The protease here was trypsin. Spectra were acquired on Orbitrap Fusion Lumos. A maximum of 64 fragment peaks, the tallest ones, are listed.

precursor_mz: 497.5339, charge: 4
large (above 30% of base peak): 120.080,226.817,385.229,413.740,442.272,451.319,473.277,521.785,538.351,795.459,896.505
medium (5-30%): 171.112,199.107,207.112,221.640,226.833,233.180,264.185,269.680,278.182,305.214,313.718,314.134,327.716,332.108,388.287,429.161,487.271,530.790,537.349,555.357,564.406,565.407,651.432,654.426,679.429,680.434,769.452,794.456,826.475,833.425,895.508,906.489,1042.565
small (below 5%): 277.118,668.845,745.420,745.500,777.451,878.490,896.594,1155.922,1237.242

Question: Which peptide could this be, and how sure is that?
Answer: (+304.21)-HIVDGFSFELSK(+304.21)
Est. probability: 99%
Also possible: nothing close

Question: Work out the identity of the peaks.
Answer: imm. F (120.080), b1++ (221.640), y2++ (269.680), int(FE) (277.118), b2++ (278.182), whole tag (305.214), b3++ (327.716), b4++ (385.229), b5++ (413.740), b1 (442.272), y1 (451.319), b6++ (487.271), b7-H2O++ (521.785), b7++ (530.790), b2-H2O (537.349), y2 (538.351), b2 (555.357), y3 (651.432), b3 (654.426), b9++ (668.845), b4 (769.452), b5 (826.475), b7-H2O (1042.565)

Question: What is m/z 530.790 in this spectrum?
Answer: Peak m/z 530.790 -> b7++: the first 7 residues (HIVDGFS), charge 2+.

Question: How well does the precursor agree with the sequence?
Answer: The calculated value is m/z 497.5341, and the resulting error is -0.3 ppm.

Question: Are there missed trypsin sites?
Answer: No, none.

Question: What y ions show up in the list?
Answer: y1, y2 and y3.